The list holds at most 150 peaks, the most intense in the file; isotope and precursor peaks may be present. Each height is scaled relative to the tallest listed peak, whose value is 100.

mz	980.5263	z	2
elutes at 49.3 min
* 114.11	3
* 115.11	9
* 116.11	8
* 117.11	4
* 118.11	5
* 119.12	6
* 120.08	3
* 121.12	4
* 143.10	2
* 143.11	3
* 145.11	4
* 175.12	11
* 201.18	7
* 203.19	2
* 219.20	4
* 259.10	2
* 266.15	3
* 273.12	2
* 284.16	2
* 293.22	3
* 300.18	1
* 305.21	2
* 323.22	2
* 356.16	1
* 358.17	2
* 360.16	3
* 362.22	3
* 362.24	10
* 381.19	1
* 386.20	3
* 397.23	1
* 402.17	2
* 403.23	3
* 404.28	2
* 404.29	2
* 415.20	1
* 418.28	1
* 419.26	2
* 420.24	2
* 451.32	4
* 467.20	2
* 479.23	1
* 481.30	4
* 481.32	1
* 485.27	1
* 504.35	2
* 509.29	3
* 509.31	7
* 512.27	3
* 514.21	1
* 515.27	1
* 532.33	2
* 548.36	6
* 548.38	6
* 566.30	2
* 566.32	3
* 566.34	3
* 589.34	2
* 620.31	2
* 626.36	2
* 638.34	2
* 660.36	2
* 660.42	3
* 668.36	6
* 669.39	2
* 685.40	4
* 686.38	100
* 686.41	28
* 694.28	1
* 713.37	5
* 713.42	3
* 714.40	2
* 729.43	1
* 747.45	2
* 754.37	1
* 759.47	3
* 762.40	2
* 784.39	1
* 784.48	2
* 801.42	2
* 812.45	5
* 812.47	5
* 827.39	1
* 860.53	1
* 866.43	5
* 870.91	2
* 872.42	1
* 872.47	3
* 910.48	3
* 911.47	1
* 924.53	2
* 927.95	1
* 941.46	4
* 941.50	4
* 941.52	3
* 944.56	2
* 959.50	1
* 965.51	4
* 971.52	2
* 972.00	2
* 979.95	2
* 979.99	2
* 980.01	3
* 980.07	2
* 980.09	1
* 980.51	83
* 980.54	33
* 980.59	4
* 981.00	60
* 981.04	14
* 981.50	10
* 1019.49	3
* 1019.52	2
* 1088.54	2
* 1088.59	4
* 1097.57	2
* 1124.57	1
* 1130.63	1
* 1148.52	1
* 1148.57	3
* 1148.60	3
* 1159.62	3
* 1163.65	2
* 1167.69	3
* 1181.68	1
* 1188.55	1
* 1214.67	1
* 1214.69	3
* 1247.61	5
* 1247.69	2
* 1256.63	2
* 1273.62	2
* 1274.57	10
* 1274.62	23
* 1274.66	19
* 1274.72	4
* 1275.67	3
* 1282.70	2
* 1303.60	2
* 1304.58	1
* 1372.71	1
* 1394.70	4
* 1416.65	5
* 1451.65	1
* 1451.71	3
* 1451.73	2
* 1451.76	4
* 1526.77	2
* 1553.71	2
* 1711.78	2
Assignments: 175.12 -> y1, 403.23 -> y3, 686.38 -> y6, 801.42 -> y7, 1019.52 -> y9, 1148.57 -> y10, 1247.61 -> y11, 1394.70 -> y12, 1451.71 -> y13, 362.24 -> b1, 509.31 -> b2, 566.32 -> b3, 812.45 -> b5, 941.50 -> b6, 1088.59 -> b7, 1159.62 -> b8, 1274.62 -> b9, 273.12 -> y2-NH3, 386.20 -> y3-NH3, 485.27 -> y4-NH3, 668.36 -> y6-H2O, 784.39 -> y7-NH3, 1256.63 -> b9-H2O, 481.30 -> a2, 971.52 -> precursor-H2O²⁺, 972.00 -> precursor-NH3²⁺, 980.51 -> precursor²⁺, 266.15 -> internal-PSV-H2O, 284.16 -> internal-PSV, 512.27 -> internal-PSVLD, 114.11 -> reporter, 115.11 -> reporter, 116.11 -> reporter, 117.11 -> reporter, 118.11 -> reporter, 119.12 -> reporter, 121.12 -> reporter, 981.00 -> precursor²⁺+i, 981.50 -> precursor²⁺+2i
ID: [iTRAQ8plex]-GFGFVEFADPSVLDR
Chance of being right: 0.99
Modifications: an iTRAQ 8-plex tag on the N-terminus
Formula: C84[13C]7H134N21[15N]O26
Calculated monoisotopic mass: 1959.0045 Da
Backbone bonds with an ion: 11 of 14
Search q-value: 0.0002
Protein match: RRM domain-containing protein (Ahy_A09g043050, A0A445BHD0)
Protein positions: 48-62
Species: Arachis hypogaea
Measured neutral mass: 1959.038 Da

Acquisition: Sample origin: Arachis hypogaea. Experimental condition: run type: fraction series; material: shell; extract: high-pH reversed-phase peptide fraction; itraq channels: mixed treatment conditions. The protease here was trypsin. Recorded on TripleTOF 5600.